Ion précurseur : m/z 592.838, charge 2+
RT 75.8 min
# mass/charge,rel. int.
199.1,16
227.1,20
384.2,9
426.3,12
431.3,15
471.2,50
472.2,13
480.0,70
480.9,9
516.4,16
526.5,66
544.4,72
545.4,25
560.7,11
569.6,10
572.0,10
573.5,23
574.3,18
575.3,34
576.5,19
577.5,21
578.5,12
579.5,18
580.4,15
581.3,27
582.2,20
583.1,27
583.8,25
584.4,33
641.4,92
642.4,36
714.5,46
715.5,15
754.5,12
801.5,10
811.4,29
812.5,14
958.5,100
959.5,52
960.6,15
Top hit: LIFGIGLSLHD (prob. 99%)
Formula: C56H89N13O15; Theoretical neutral mass: 1183.6601 Da; Matched intensity: 69%; From protein: Membrane protein (tmpC_2, A0A0H1U3E5); Residues: 100-110; Organism: Streptococcus agalactiae; Cleavage: one end was not made by the enzyme
Identified fragments: y9 at 958.5, y6 at 641.4, b5 at 544.4, y9++ at 480.0, b10++ at 526.5, y9 isotope at 959.5, y4 at 471.2, b7 at 714.5, y6 isotope at 642.4, y8 at 811.4, b5 isotope at 545.4, b2 at 227.1, a2 at 199.1, a5 at 516.4, b7 isotope at 715.5, b4 at 431.3, y8 isotope at 812.5, y4 isotope at 472.2, y7 at 754.5, b8 at 801.5, y3 at 384.2

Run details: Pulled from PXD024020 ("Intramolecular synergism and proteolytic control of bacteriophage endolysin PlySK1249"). Organisms in this study: Streptococcus agalactiae FSL S3-026 and Streptococcus dysgalactiae subsp. equisimilis SK1249. Peptidoglycan digests were filtered (5 kDa) and C18-desalted; gel bands and FASP-digested fractions were trypsin-digested. Nano-LC C18 reversed phase, data-dependent HCD on Q Exactive Plus or Orbitrap Fusion. The digest was prepared with trypsin. MS2 resolution: low (0.5 m/z tolerance).